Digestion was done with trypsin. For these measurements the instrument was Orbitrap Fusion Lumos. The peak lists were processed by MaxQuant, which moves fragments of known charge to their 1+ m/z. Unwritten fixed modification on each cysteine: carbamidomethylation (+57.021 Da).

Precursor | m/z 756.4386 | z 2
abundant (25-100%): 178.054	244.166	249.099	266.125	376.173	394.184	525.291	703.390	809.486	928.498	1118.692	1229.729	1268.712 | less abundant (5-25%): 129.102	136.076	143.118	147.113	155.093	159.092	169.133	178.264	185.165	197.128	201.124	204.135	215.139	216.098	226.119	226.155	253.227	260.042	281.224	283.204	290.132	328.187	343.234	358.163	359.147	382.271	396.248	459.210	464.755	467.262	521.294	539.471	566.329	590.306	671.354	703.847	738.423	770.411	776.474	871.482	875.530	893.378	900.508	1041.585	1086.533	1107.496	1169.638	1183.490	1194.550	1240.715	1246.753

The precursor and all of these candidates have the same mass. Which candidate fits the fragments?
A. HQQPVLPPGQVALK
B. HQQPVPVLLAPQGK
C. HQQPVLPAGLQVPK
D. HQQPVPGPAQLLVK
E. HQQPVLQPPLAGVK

Which one? C, HQQPVLPAGLQVPK.

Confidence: 0.99
Annotation: 129.102 = y1-H2O, 147.113 = y1, 169.133 = int. PV-CO, 197.128 = int. PV, 226.119 = int. QP, 226.155 = y2-H2O, 244.166 = y2, 249.099 = b2-NH3, 266.125 = b2, 343.234 = y3, 376.173 = b3-H2O, 394.184 = b3, 464.755 = b9++, 467.262 = int. PAGLQ, 521.294 = b10++, 566.329 = int. PAGLQV, 590.306 = b5, 703.390 = b6, 809.486 = y8, 871.482 = b8, 900.508 = a9, 928.498 = b9, 1041.585 = b10, 1118.692 = y11, 1169.638 = b11, 1229.729 = y12-NH3, 1240.715 = a12, 1246.753 = y12, 1268.712 = b12